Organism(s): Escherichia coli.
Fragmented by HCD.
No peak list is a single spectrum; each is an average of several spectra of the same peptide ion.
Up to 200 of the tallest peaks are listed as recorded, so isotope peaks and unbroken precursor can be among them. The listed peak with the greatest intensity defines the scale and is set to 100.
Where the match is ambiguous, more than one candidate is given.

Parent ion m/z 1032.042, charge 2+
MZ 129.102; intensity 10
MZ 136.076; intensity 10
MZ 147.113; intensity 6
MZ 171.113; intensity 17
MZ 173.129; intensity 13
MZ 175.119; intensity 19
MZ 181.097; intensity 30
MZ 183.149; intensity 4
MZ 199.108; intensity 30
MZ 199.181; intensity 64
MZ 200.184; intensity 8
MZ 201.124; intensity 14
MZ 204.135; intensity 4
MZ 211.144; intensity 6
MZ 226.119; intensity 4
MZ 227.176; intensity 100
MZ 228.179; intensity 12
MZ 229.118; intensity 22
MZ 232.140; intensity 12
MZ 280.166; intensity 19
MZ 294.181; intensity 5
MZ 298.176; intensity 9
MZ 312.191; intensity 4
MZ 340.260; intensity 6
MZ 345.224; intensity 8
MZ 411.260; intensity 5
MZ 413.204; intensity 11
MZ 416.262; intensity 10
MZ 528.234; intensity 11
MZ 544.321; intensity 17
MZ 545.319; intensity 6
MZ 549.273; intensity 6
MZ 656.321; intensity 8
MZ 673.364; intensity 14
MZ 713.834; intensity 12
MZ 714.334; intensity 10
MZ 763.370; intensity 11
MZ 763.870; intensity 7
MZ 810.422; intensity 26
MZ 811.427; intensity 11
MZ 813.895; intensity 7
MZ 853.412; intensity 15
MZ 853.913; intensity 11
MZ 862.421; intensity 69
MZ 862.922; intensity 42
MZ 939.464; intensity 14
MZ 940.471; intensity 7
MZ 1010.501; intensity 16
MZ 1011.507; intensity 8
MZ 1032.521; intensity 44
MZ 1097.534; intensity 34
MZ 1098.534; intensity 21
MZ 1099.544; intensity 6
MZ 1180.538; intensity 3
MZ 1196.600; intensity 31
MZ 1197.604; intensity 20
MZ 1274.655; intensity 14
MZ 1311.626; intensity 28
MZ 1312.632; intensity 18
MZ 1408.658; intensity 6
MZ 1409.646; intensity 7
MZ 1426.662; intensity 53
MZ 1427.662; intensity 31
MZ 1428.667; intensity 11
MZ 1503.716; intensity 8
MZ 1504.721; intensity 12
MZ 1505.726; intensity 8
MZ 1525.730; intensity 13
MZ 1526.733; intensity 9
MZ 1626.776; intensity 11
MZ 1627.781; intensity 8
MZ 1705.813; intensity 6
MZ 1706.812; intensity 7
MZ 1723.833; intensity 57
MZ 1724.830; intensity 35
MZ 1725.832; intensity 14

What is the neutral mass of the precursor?
2062.069 Da, i.e. (m/z − 1.00728) × 2.

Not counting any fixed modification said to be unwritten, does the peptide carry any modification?
Yes. The peptide carries the following: deamidation on N7.

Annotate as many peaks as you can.
175.12 [y1 +R], 232.14 [y2 +G], 345.22 [y3 +L], 416.26 [y4 +A], 544.32 [y5 +Q], 673.36 [y6 +E], 810.42 [y7 +H], 939.46 [y8 +E], 1010.50 [y9 +A], 1097.53 [y10 +S], 549.27 [y10^2], 1196.60 [y11 +V], 1311.63 [y12 +D], 656.32 [y12^2], 1426.66 [y13 +N[Deamidated]], 713.83 [y13^2], 1525.73 [y14 +V], 763.37 [y14^2], 1626.78 [y15 +T], 813.90 [y15^2], 1723.83 [y16 +P], 862.42 [y16^2], 227.18 [b2 +IL], 340.26 [b3 +I], 1408.66 [y13-18], 1409.65 [y13-17], 1705.81 [y16-18], 1706.81 [y16-17], 853.41 [y16-18^2], 199.18 [a2], 171.11 [LG internal], 173.13 [TV-28 internal], 181.10 [PT-18 internal], 183.15 [IP-28 internal], 199.11 [PT internal], 201.12 [TV internal], 211.14 [IP internal], 280.17 [PTV-18 internal], 294.18 [IPT-18 internal], 298.18 [PTV internal], 312.19 [IPT internal], 411.26 [IPTV internal], 413.20 [PTVN[Deamidated] internal], 528.23 [PTVN[Deamidated]D internal], 200.18 [a2 isotope], 228.18 [b2 isotope], 545.32 [y5 isotope], 714.33 [y13^2 isotope], 763.87 [y14^2 isotope], 811.43 [y7 isotope], 853.91 [y16-18^2 isotope], 862.92 [y16^2 isotope], 940.47 [y8 isotope], 1011.51 [y9 isotope], 1098.53 [y10 isotope], 1099.54 [y10 2nd isotope], 1197.60 [y11 isotope], 1312.63 [y12 isotope], 1427.66 [y13 isotope], 1428.67 [y13 2nd isotope], 1526.73 [y14 isotope], 1627.78 [y15 isotope], 1724.83 [y16 isotope], 1725.83 [y16 2nd isotope]

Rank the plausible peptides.
ILIPTVN[Deamidated]DVSAEHEQALGR (99%)

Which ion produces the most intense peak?
The peak at m/z 227.176 is b2: the first 2 residues (IL), charge 1+.